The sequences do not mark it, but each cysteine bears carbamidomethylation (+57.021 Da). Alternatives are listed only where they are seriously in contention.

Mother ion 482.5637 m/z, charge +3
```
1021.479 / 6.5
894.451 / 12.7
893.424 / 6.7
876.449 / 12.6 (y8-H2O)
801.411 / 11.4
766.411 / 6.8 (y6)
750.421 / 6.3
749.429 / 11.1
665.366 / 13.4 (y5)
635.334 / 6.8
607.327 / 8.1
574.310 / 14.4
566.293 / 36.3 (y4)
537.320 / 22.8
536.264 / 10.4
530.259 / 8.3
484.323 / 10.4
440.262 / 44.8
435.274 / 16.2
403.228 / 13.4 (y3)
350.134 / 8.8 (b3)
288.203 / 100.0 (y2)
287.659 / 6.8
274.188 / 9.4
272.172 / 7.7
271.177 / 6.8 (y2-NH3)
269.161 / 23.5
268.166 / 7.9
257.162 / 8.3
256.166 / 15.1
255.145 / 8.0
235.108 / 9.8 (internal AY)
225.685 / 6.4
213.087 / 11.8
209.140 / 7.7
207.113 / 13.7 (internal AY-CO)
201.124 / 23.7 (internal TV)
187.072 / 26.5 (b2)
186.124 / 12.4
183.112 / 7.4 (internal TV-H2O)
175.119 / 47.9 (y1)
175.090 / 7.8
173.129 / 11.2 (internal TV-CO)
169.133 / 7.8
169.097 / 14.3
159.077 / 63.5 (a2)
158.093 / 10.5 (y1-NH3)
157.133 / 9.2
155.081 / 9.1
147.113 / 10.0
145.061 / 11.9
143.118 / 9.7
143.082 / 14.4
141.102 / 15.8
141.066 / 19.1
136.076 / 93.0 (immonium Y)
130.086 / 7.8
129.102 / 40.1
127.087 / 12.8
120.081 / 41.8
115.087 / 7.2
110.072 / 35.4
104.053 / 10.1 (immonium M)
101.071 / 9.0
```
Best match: DAYAMGATVYDLR (confident, 99%)
Elemental formula: C63H96N16O21S | Intensity explained: 46% | Residues the ladder does not order: D1-A2, A4-A7

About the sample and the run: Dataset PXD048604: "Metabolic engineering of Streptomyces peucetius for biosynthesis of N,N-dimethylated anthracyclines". In terms of species, the sample is from Streptomyces peucetius subsp. caesius. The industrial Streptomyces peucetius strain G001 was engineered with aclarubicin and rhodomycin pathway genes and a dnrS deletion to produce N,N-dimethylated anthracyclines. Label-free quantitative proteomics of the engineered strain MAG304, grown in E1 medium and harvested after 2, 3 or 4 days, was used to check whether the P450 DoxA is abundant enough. Peptides were generated by digestion with trypsin. Spectra were recorded on Q Exactive HF using HCD fragmentation.